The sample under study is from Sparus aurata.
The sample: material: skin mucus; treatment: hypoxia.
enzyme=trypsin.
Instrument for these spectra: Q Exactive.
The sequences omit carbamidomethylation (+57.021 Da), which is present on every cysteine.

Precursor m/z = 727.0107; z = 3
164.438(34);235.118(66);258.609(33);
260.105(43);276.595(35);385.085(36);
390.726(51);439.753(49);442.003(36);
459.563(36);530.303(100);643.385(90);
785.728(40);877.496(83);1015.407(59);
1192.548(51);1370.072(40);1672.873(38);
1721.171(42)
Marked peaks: 530.303 is y(5) | 643.385 is y(6) | 390.726 is y(7)++ | 877.496 is y(8) | 1015.407 is b(9)
Proposed peptides:
#1 [-17.0265]-QMERDESVGESAPHIANIGR (0.90)
Error: -1.0 ppm
Explained intensity: 40%
Cleavages seen: 5 of 19
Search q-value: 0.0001
Protein match: F-actin-capping protein subunit beta (CAPZB, A0A671TJJ0)
Protein's organism: Sparus aurata
Measured neutral mass: 2178.010 Da